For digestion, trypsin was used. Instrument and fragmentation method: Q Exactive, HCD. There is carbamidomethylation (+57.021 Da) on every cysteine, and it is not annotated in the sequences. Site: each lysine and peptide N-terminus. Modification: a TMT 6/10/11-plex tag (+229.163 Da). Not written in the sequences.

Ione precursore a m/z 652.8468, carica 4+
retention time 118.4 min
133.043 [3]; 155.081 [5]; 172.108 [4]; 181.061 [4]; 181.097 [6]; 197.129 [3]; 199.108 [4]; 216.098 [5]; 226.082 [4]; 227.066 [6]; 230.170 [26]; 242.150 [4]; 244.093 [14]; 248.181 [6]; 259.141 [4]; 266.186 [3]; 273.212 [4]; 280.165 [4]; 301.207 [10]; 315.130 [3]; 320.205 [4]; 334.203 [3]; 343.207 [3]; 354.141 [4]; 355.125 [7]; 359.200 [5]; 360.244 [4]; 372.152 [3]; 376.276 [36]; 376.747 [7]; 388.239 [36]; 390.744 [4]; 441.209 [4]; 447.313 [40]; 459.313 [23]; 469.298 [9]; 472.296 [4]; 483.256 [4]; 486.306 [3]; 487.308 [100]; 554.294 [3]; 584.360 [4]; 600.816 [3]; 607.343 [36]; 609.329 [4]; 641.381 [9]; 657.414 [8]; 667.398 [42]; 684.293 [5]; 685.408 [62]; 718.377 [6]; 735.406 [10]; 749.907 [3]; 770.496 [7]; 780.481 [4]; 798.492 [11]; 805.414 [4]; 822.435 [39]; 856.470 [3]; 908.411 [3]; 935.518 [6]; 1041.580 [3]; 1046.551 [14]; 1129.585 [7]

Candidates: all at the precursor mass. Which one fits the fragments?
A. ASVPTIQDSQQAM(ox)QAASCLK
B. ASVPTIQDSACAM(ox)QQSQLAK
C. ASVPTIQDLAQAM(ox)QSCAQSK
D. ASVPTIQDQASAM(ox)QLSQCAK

It is D, ASVPTIQDQASAM(ox)QLSQCAK. Matched b and y fragment ions: 8 for A, 9 for B, 9 for C and 13 for D.

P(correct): 90%
Peak annotations: 133.043: imm C(cam), 181.097: PT-H2O internal, 197.129: VP internal, 199.108: PT internal, 216.098: SQ internal, 230.170: tag ion, 242.150: IQ internal, 244.093: QD internal, 273.212: a1, 301.207: b1, 315.130: DQA internal, 360.244: a2, 372.152: QDQ internal, 376.276: y1, 388.239: b2, 447.313: y2, 459.313: a3, 469.298: b3-H2O, 487.308: b3, 584.360: b4, 607.343: y3, 657.414: a5, 667.398: b5-H2O, 685.408: b5, 718.377: y4-NH3, 735.406: y4, 770.496: a6, 780.481: b6-H2O, 798.492: b6, 805.414: y5-NH3, 822.435: y5, 935.518: y6, 1041.580: b8, 1046.551: y7-NH3